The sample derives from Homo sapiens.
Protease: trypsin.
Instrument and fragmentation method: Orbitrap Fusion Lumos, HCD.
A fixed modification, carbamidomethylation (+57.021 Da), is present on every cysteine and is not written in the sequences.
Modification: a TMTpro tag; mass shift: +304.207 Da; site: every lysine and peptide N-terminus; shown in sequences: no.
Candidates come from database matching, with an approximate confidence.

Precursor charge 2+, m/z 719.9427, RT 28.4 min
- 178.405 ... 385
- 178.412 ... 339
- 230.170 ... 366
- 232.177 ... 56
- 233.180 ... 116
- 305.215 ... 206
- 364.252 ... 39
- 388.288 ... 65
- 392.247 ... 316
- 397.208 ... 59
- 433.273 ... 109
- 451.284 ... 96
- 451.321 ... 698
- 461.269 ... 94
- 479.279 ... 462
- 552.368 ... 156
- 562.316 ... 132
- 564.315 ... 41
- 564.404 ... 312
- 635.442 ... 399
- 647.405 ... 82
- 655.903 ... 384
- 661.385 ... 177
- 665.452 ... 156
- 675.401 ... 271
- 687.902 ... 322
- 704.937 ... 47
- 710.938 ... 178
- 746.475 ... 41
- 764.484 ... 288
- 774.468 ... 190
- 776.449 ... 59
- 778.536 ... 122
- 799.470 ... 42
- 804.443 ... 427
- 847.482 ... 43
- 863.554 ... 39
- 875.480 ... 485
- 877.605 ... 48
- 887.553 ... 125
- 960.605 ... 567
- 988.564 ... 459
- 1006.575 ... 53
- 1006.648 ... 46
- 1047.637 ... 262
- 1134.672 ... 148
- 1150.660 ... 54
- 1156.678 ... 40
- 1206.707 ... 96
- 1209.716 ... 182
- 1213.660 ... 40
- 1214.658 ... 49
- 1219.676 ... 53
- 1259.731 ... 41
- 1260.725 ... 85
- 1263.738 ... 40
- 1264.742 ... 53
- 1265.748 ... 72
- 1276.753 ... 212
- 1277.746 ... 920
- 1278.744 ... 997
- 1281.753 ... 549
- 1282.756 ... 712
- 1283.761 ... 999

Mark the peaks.
- intact tag, 305.22
- a1, 364.25
- b1, 392.25
- internal PVEA, 397.21
- a2, 451.28
- y1, 451.32
- b2-H2O, 461.27
- b2, 479.28
- y2, 564.40
- y3, 635.44
- a4, 647.41
- b4, 675.40
- parent-H2O²⁺, 710.94
- y4-H2O, 746.48
- y4, 764.48
- a5, 776.45
- b5, 804.44
- a6, 847.48
- y5, 863.55
- b6, 875.48
- y6, 960.61
- b7, 988.56
- y7, 1047.64

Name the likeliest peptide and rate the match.
1) SSPVEALK - secure

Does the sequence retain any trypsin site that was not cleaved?
None present.